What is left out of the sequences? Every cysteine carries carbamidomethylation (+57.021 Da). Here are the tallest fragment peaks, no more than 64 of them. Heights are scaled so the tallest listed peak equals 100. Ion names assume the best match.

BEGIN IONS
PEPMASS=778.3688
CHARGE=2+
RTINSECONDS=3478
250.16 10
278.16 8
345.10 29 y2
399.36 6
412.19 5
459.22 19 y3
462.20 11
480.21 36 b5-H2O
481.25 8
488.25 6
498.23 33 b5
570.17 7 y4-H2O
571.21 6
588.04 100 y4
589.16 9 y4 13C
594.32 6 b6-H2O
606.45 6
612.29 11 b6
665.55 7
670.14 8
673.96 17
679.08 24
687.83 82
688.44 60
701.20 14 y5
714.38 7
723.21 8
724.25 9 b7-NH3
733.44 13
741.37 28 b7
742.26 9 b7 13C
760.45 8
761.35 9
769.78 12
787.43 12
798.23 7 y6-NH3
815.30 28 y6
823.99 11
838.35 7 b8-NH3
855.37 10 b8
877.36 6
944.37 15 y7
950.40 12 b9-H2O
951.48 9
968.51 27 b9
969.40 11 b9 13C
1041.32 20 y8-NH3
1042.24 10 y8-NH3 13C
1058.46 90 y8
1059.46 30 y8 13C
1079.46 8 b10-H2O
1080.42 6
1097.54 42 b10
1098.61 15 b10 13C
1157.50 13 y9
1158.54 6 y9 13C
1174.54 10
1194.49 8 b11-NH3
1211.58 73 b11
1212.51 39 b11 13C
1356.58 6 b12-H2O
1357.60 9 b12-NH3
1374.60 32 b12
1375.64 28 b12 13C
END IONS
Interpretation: SIPTVNENLENYY
Probability: 0.99
PTMs: none; Precursor error: +1.8 ppm; Explained intensity: 69%; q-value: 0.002; Protein: Lumican (Lum, P51885); Location: 268-280; Cleavage: one end was not made by the enzyme; Order not fixed by the main ion series: S1-T4

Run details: Organism: Mus musculus. The sample: treatment: pulsed SILAC heavy lysine diet. Proteolysis: trypsin. Frag. method: CID. Fragments were measured at unit resolution, so match them within 0.5 m/z.